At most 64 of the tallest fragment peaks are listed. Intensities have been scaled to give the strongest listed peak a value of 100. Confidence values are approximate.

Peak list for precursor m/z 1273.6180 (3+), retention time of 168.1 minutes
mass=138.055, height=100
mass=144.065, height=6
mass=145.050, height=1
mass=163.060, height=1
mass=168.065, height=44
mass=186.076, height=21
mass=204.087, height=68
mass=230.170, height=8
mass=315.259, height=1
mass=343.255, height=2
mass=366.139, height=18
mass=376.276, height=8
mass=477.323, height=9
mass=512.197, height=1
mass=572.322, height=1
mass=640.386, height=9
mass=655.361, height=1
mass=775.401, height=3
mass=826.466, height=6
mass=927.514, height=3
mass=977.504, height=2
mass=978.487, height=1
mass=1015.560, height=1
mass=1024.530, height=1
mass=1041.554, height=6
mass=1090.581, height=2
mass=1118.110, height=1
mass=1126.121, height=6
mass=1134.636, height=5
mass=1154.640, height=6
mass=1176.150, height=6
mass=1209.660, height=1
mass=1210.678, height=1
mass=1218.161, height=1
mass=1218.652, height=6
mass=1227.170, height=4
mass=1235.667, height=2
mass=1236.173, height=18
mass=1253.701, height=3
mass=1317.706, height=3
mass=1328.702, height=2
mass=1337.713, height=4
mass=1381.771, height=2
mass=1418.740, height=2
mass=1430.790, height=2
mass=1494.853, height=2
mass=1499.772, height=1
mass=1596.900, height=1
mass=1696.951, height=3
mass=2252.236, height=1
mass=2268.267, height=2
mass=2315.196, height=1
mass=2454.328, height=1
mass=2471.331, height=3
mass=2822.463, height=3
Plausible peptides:
  (tmt)-LNDTTLQVLNTWYTK(tmt) with an N-glycan of about 1550 Da, composition not settled, taking the precursor as the M+1 isotope peak, probability 90%
Measured neutral mass: 3817.832 Da
Labelled peaks: 376.276: y_1, 477.323: y_2, 640.386: y_3, 826.466: y_4, 927.514: y_5, 1041.554: y_6, 1154.640: y_7, 1253.701: y_8, 1381.771: y_9, 1494.853: y_10, 1696.951: y_12, 343.255: b_1, 572.322: b_3, 1015.560: b_7, 1024.530: y_6-NH3, 655.361: b_4-H2O, 1210.678: b_9-NH3, 315.259: a_1, 138.055: HexNAc fragment, 144.065: HexNAc fragment, 168.065: HexNAc-2H2O, 186.076: HexNAc-H2O, 204.087: HexNAc, 366.139: HexHexNAc, 512.197: HexHexNAcFuc, 1134.636: Y0^2+, 1236.173: Y1^2+, 1337.713: Y2^2+, 1418.740: Y3^2+, 1499.772: Y4^2+, 2268.267: Y0, 2471.331: Y1, 230.170: cleaved tag

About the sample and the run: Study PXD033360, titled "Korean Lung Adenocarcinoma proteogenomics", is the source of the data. The analysed material came from Homo sapiens. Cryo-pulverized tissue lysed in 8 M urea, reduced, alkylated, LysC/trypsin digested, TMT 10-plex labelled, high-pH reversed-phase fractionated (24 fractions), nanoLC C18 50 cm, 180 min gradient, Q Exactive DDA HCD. Peptides were produced with trypsin as the protease. The spectra come from Q Exactive, and fragmentation was by HCD.